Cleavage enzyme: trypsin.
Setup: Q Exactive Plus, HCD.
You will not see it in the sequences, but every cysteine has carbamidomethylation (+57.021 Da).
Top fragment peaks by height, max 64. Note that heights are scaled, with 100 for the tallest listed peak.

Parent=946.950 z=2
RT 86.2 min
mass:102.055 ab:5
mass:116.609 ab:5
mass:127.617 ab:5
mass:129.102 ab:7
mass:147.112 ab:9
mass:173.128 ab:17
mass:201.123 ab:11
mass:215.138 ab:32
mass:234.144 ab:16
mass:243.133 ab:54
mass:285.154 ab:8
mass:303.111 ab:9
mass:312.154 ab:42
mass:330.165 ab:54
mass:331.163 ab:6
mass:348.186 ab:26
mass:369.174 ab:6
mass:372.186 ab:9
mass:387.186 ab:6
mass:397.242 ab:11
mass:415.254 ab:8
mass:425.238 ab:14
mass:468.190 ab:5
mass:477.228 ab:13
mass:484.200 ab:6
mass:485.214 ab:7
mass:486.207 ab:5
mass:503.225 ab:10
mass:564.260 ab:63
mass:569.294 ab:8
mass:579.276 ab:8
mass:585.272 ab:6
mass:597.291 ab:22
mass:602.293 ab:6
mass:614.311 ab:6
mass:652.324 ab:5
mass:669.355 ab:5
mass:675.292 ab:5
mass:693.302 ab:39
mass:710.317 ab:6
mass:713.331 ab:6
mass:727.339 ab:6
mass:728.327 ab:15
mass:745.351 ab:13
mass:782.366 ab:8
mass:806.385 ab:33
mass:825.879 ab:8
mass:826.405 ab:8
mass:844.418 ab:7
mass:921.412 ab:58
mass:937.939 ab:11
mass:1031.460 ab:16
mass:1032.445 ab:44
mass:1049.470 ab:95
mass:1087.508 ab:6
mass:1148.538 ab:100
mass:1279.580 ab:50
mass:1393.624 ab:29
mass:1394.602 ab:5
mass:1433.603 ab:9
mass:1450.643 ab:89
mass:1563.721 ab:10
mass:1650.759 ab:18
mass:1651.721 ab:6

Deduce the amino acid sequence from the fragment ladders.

Neutral mass 1891.885 Da (precursor m/z 946.950, 2+).

The y-ion series, read from the C-terminus, with a start of 19.018 (water plus a proton):
y1 147.112: +128.094 = K
y2 234.144: +87.032 = S
y3 348.186: +114.042 = N
y4 477.228: +129.042 = E
y5 564.260: +87.032 = S
y6 693.302: +129.042 = E
y7 806.385: +113.083 = L/I
y8 921.412: +115.027 = D
y9 1049.470: +128.058 = Q
y10 1148.538: +99.068 = V
y11 1279.580: +131.042 = M
y12 1393.624: +114.044 = N
y13 1450.643: +57.019 = G
y14 1563.721: +113.078 = L/I
y15 1650.759: +87.038 = S
From: last y ion; to: whole peptide (MH+); difference: 242.13 = a gap consistent with E + L/I, or K + N

b ladder as read from the N-terminus, with a proton (1.007) as the base:
b2 243.133: +242.126 = a gap consistent with E + L/I, or K + N
b3 330.165: +87.032 = S
b? 614.311: +284.146 = a gap consistent with F + H, or Q + R
b? 745.351: +131.040 = M
b? 844.418: +99.067 = V
b? 1087.508: +243.090 = a gap consistent with D + Q, or E + N, or G + W

Combined: [242.126]SLGNMVQDLESENSK. These steps give only the mass of each gap. L is written for L/I.

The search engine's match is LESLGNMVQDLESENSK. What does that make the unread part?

242.126: LE, 242.127 by calculation
Its calculated mass is 1891.883 Da, and the precursor gives 1891.885.

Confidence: very high, 99%
Assignments: 102.055 (imm E), 129.102 (y1-H2O), 147.112 (y1), 173.128 (internal SL-CO), 201.123 (internal SL), 215.138 (a2), 234.144 (y2), 243.133 (b2), 285.154 (internal LGN), 303.111 (internal GNM), 312.154 (b3-H2O), 330.165 (b3), 331.163 (y3-NH3), 348.186 (y3), 372.186 (internal SLGN), 387.186 (internal ESLG), 425.238 (b4-H2O), 477.228 (y4), 564.260 (y5), 597.291 (b6-NH3), 614.311 (b6), 675.292 (y6-H2O), 693.302 (y6), 727.339 (b7-H2O), 728.327 (b7-NH3), 745.351 (b7), 782.366 (y14++), 806.385 (y7), 825.879 (y15++), 826.405 (b8-H2O), 844.418 (b8), 921.412 (y8), 937.939 (parent-H2O++), 1031.460 (y9-H2O), 1032.445 (y9-NH3), 1049.470 (y9), 1087.508 (b10), 1148.538 (y10), 1279.580 (y11), 1393.624 (y12), 1433.603 (y13-NH3), 1450.643 (y13), 1563.721 (y14), 1650.759 (y15)